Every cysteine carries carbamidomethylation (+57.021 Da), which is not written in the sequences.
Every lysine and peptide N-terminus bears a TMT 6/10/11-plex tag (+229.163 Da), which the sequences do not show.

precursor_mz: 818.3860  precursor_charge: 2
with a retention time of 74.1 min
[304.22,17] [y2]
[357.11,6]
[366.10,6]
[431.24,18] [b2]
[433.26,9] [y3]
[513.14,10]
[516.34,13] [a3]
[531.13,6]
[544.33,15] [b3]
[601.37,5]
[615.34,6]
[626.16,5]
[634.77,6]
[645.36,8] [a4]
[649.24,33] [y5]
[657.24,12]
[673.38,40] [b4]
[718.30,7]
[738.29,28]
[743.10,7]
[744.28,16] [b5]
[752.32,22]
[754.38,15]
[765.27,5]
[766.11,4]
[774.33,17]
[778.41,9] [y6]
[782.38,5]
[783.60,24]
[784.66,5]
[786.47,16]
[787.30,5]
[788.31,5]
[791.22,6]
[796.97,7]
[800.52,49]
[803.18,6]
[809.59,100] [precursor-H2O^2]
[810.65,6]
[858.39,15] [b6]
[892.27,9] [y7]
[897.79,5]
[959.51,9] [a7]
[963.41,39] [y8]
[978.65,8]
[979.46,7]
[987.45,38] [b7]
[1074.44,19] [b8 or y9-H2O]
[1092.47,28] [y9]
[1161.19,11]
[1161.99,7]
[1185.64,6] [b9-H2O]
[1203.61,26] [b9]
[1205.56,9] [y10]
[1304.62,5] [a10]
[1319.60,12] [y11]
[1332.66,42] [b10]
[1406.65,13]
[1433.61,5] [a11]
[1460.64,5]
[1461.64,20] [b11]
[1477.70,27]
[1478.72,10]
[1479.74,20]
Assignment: SNIEANESEEER
Confidence: 99%
PTMs: only the fixed ones | Chemical formula: C62[13C]4H107N18[15N]O29 | Precursor error: -0.7 ppm | Intensity explained: 58% | Cleavages seen: 10 of 11 | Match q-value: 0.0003 | Measured neutral mass: 1634.757 Da | Termini: one end was not made by the enzyme | Order not fixed by the main ion series: S8-E9

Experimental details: Organism(s): Rattus norvegicus. Recorded for this sample: strain: Han Wistar (RjHan:WI); time: 12 weeks on diet; diet: CDAA and CSAA animals mixed in one TMT plex. Proteins were proteolysed with trypsin. Peptides were fragmented with CID and the spectra were recorded on Orbitrap Fusion Lumos. MS2 resolution: low (0.5 m/z tolerance).